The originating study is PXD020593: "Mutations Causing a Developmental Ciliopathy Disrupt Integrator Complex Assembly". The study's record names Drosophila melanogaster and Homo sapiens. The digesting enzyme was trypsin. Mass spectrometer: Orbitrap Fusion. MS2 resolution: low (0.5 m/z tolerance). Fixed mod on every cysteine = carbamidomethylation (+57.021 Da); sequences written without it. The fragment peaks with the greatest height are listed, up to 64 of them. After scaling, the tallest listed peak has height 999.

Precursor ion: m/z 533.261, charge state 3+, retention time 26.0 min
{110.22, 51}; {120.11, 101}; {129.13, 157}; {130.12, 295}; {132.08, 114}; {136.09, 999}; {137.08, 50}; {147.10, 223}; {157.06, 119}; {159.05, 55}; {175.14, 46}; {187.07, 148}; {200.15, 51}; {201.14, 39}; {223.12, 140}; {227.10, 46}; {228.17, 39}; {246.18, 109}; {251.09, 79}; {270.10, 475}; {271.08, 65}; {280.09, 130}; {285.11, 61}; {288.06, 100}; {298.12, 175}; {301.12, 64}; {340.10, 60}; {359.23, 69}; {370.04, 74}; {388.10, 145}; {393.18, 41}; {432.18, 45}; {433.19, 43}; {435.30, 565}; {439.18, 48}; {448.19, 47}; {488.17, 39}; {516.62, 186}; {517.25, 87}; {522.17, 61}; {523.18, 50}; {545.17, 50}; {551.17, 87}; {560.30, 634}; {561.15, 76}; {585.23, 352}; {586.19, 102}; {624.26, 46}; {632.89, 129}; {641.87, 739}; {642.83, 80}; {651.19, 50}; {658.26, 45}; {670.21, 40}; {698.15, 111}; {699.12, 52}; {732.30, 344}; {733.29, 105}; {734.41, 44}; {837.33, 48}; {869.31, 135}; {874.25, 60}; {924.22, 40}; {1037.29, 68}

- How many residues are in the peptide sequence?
  Residues: 12.

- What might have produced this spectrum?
  EWYSYHFPELVK
Est. probability: 99%

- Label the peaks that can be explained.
  Imm-F (120.11) | y1-H2O (129.13) | y1-NH3 (130.12) | Imm-Y (136.09) | y1 (147.10) | Imm-W (159.05) | y2 (246.18) | a2 (288.06) | b2-H2O (298.12) | y3 (359.23) | y7^2+ (435.30) | y4 (488.17) | y8^2+ (516.62) | y9-H2O^2+ (551.17) | y9^2+ (560.30) | y5 (585.23) | y5 13C (586.19) | y10-H2O^2+ (632.89) | y10^2+ (641.87) | y6 (732.30) | y6 13C (733.29) | y7 (869.31)